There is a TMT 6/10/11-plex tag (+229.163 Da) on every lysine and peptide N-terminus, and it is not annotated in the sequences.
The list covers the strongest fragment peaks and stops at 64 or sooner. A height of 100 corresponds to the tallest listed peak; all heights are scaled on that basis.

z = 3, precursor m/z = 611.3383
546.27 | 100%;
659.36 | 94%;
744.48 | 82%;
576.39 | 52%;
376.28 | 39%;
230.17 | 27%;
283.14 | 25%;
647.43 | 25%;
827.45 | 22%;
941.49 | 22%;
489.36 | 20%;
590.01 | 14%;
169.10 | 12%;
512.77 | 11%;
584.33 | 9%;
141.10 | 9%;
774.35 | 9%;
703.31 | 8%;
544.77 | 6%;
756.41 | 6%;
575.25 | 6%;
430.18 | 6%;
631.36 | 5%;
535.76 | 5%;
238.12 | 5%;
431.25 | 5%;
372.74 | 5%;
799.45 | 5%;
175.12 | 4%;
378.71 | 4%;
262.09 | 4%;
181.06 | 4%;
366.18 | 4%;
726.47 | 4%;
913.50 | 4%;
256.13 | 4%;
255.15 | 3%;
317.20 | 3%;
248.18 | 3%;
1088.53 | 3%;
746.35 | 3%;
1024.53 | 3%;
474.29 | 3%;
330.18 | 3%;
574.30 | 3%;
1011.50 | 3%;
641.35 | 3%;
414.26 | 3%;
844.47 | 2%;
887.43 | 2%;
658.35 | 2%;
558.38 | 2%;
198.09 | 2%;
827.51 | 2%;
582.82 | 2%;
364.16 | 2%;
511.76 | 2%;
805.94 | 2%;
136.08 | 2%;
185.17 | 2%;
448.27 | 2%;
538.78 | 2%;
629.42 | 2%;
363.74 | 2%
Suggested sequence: SNDLPANM[Oxidation]PASLK (99%)
Modified residues: oxidation on M8
Monoisotopic mass: 1830.9915 Da
Precursor error: +0.8 ppm
Matched intensity: 84%
Protein match: Sodium/potassium-transporting ATPase subunit beta-2 (nrv2, Q24048)
Location: 208-220
Observed mass: 1830.993 Da
Peaks accounted for:
546.27 → b3
659.36 → b4
744.48 → y5
576.39 → y3
376.28 → y1
230.17 → intact tag
283.14 → internal-PAN
647.43 → y4
827.45 → b6
941.49 → b7
489.36 → y2
590.01 → prec-CH4SO^3
169.10 → internal-PA
141.10 → internal-PA-CO
756.41 → b5
430.18 → internal-PANM[Oxidation]
631.36 → a4
238.12 → internal-PAS-H2O
431.25 → b2
372.74 → y5^2
799.45 → a6
262.09 → internal-NM[Oxidation]
726.47 → y5-H2O
913.50 → a7
256.13 → internal-PAS
317.20 → b1
1088.53 → b8
1024.53 → b8-CH4SO
641.35 → b4-H2O
558.38 → y3-H2O
629.42 → y4-H2O
363.74 → y5-H2O^2

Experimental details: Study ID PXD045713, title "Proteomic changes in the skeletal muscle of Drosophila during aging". Taxon: Drosophila melanogaster. Conditions of this sample: run type: fraction series; strain: w1118; material: thorax (skeletal muscle), male; mixed conditions: age 1 week and 8 weeks; fraction: 14. Cleaved with trypsin. Tandem mass spectra were obtained on Orbitrap Fusion by means of HCD fragmentation.